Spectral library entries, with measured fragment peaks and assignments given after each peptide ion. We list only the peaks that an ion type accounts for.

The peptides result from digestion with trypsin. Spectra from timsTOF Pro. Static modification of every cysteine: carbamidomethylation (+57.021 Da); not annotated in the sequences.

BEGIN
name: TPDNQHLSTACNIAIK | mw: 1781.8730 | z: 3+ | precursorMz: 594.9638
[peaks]
1681.829 ... 1000 <y15>
693.296 ... 349 <b6>
977.502 ... 348 <y9>
592.245 ... 256 <PDNQH internal>
1663.809 ... 252 <y15-H2O>
890.473 ... 193 <y8>
1339.577 ... 193 <b12>
1469.750 ... 180 <y13>
495.192 ... 176 <DNQH internal>
792.893 ... 170 <y14²⁺>
447.208 ... 158 <b8²⁺>
718.388 ... 157 <y6>
558.361 ... 134 <y5>
589.290 ... 120 <prec-NH3³⁺>
347.148 ... 92 <b6²⁺>
789.429 ... 89 <y7>
675.291 ... 85 <b6-H2O>
718.317 ... 81 <b13-NH3²⁺>
588.965 ... 74 <prec-H2O³⁺>
538.223 ... 73 <b5-H2O>
669.350 ... 66 <y12-H2O²⁺>
END
Reliability: 0.99